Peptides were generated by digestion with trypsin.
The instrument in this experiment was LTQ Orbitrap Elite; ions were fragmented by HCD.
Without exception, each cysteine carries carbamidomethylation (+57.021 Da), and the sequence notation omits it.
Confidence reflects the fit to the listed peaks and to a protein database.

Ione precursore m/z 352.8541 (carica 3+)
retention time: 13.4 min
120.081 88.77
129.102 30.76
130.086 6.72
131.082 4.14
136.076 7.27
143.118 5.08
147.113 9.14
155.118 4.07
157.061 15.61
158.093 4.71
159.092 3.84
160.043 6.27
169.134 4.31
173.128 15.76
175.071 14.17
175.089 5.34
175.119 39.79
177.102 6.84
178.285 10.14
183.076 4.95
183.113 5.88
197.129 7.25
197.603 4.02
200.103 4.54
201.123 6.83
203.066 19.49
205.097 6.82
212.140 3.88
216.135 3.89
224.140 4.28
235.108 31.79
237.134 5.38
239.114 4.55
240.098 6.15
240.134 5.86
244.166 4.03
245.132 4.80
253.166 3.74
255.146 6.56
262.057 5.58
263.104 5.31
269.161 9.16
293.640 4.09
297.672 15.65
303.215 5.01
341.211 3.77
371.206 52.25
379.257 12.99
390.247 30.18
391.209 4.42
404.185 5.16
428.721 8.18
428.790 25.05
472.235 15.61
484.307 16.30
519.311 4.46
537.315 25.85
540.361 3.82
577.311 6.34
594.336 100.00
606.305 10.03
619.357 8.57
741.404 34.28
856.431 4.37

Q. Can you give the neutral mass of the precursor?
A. Applying (m/z − 1.00728) × 3 yields 1055.540 Da.

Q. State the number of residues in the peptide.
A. The peptide is 9 residues long.

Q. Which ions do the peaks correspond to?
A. y1 at 175.119, y2 at 303.215, y3 at 390.247, y4 at 537.315, y4^2+ at 269.161, y5 at 594.336, y5^2+ at 297.672, y6 at 741.404, y6^2+ at 371.206, y7 at 856.431, y7^2+ at 428.721, y8^2+ at 472.235, b2 at 201.123, y1-17 at 158.093, y5-17 at 577.311, b2-18 at 183.113, a2 at 173.128, int. SD-28 at 175.071, int. FG-28 at 177.102, int. SD at 203.066, int. FG at 205.097, int. SK at 216.135, int. FS at 235.108, int. DF at 263.104, imm(F) at 120.081

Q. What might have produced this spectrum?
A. LSDFGFSKR [0.99]

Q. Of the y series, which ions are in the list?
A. y1, y2, y3, y4, y5, y6, y7 and y8.

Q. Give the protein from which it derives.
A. Testis-specific serine/threonine-protein kinase 1 (Tssk1b, Q61241), residues 152 to 160; the same sequence is also encoded elsewhere (other genes: 1).